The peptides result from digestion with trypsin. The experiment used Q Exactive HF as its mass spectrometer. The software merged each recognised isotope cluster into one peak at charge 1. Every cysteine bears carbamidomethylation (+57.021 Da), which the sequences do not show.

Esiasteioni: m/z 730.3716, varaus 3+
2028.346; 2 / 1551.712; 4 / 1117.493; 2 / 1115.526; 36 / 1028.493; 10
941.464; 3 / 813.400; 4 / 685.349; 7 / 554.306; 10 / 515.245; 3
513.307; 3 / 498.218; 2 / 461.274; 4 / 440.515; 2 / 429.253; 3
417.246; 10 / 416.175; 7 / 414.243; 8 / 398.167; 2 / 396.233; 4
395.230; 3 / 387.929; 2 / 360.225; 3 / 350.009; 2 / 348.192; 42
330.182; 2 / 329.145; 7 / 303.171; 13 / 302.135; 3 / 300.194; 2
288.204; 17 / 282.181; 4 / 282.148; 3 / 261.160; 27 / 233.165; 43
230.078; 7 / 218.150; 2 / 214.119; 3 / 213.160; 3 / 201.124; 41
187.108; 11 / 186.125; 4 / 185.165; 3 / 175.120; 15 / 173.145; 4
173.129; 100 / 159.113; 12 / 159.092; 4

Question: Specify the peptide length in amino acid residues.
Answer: Peptide length = 19 residues.

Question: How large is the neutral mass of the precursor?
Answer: Multiplying (m/z − 1.00728) by 3 gives a neutral mass of 2188.093 Da.

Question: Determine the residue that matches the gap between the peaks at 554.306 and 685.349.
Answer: The observed gap, 131.043, agrees with the residue mass of methionine (M), 131.040.

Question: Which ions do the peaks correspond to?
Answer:
159.11 → int VS-28
173.13 → a(2)
175.12 → y(1)
185.17 → int IV-28
186.13 → int NV-28
187.11 → int VS
201.12 → b(2)
213.16 → int IV
214.12 → int NV
230.08 → int DN
233.17 → int IF-28
261.16 → int IF
282.18 → int IVS-18
288.20 → y(2)
300.19 → int IVS
302.14 → int SVD
329.15 → int VDN
330.18 → b(3)-18
348.19 → b(3)
416.18 → int SVDN
417.25 → y(3)
461.27 → b(4)
554.31 → y(4)
685.35 → y(5)
813.40 → y(6)
941.46 → y(7)
1028.49 → y(8)
1115.53 → y(9)

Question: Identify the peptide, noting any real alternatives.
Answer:
1) SIFIVSVDNVSSQQMHEIR (near certain, 99%)

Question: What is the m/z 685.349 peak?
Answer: The peak at m/z 685.349 belongs to y(5), i.e. the last 5 residues (MHEIR), charge 1+.

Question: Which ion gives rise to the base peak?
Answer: The m/z 173.129 peak is a(2), meaning the first 2 residues (SI), charge 1+, minus CO.